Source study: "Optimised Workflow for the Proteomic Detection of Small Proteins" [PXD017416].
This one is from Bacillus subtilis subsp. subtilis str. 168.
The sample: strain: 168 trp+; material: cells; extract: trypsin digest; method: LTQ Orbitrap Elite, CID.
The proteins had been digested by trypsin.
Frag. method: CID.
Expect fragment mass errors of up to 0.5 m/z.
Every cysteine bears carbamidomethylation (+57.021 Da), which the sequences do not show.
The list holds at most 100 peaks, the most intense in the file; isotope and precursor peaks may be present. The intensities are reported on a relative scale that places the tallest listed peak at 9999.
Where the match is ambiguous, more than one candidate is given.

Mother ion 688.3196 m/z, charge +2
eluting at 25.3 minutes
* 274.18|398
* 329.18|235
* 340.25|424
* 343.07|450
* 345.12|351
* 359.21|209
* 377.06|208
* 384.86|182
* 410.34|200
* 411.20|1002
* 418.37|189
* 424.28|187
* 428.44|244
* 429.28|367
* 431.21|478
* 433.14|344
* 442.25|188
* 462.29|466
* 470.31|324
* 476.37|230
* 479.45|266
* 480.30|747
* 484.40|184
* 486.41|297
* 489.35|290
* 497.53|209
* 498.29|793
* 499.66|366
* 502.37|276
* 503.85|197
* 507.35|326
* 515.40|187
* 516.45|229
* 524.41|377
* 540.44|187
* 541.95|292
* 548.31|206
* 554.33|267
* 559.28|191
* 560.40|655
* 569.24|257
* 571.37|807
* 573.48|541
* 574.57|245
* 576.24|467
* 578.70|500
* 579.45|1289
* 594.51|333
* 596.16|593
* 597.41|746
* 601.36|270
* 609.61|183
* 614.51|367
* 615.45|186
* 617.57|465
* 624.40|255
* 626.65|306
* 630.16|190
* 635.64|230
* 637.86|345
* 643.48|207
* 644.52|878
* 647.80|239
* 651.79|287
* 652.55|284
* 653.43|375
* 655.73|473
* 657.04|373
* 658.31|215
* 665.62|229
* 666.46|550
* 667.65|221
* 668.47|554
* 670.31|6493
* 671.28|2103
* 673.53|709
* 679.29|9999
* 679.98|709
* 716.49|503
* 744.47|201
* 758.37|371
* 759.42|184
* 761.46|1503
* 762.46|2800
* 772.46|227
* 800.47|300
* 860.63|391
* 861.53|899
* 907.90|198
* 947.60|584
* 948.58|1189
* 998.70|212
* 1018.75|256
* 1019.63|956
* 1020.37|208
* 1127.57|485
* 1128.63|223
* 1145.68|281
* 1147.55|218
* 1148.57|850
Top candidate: QVEASVAN(+0.98)NEADK
Estimated confidence: 0.95
Modifications: deamidation on N8 | Mass error: -1.2 ppm | Intensity explained: 37% | Protein match: Small ribosomal subunit protein bS20 (rpsT, P21477) | Residues: 34-46 | Organism: Bacillus subtilis | Observed mass: 1374.625 Da | Order not fixed by the main ion series: Q1-V2, A7-N8, E10-K13
Ions assigned:
m/z 462.29: y4
m/z 762.46: y7
m/z 861.53: y8
m/z 948.58: y9
m/z 1019.63: y10
m/z 1148.57: y11
m/z 428.44: b4
m/z 515.40: b5
m/z 614.51: b6
m/z 800.47: b8
m/z 744.47: y7-H2O
m/z 340.25: b3-NH3
m/z 410.34: b4-H2O
m/z 411.20: b4-NH3
m/z 498.29: b5-NH3
m/z 597.41: b6-NH3
m/z 668.47: b7-NH3
m/z 679.29: prec-H2O 2+
m/z 615.45: b6 iso1